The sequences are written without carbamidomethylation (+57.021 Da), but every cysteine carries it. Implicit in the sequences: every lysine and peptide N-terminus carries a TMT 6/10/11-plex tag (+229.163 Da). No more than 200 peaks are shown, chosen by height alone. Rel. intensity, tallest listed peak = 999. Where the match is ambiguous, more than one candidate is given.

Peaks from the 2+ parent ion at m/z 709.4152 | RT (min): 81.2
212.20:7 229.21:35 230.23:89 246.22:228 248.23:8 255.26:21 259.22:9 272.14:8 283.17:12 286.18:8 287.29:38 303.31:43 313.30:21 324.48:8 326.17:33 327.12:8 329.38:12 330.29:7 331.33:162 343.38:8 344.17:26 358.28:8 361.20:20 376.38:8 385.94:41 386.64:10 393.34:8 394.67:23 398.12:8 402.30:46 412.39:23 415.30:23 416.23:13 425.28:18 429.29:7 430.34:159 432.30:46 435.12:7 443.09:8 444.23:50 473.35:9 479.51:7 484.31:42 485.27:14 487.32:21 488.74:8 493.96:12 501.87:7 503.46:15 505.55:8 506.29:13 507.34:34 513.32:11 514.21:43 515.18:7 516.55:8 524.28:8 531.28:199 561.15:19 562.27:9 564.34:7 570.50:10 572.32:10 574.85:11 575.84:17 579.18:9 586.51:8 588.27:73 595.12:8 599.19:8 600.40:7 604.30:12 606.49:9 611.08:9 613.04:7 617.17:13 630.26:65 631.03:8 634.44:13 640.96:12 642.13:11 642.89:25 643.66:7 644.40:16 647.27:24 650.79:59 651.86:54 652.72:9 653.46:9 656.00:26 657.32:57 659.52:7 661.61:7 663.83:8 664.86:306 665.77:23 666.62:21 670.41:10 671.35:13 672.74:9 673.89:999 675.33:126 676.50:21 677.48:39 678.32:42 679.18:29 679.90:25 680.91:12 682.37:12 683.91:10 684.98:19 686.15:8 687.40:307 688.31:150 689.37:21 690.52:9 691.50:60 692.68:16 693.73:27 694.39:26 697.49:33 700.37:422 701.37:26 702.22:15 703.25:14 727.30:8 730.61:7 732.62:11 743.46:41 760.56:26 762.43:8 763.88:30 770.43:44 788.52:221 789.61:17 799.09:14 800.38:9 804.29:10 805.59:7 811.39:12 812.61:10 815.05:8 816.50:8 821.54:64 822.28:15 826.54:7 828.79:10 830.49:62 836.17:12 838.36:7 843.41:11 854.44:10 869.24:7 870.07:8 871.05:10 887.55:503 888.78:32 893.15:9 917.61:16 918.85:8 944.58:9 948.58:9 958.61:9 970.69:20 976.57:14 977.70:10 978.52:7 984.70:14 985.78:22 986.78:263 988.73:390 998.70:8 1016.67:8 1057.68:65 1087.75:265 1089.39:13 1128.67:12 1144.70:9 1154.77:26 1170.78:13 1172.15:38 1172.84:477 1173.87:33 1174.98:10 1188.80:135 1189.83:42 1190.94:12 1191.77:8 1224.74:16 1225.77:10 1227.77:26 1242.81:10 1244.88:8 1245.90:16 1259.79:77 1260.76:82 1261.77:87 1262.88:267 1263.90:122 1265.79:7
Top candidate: TVTGSLVVADRA
Certainty: 0.99
Monoisotopic mass: 1416.8139 Da | Intensity explained: 49% | Species: Paratrimastix pyriformis | Order not shown by the fragments: none
Fragment assignments: 887.55: y9; 1172.84: b10; 700.37: precursor-18(2+); 988.73: y10; 664.86: b11(2+); 1087.75: y11; 986.78: b8; 246.22: y2; 788.52: b6; 531.28: y5 or b3; 331.33: b1; 430.34: b2; 675.33: b5; 588.27: b4; 1057.68: b9; 630.26: y6; 830.49: y8; 657.32: b5-18; 432.30: y4; 402.30: a2; 770.43: b6-18; 303.31: a1; 743.46: y7; 229.21: y2-17; 1173.87: b10 M+1; 344.17: y3-17; 760.56: a6; 1154.77: b10-18; 412.39: b2-18; 415.30: y4-17; 676.50: b5 M+1; 970.69: y10-18; 361.20: y3; 789.61: b6 M+1

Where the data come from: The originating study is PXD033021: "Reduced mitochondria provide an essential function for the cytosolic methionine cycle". This one is from Paratrimastix pyriformis. Conditions of this sample: material: cells; tmt channels: differential centrifugation subcellular fractions (LOPIT). Digestion protease: trypsin. Acquisition details: instrument Orbitrap Fusion, fragmentation CID. Fragment masses are of low resolution, good to about 0.5 m/z.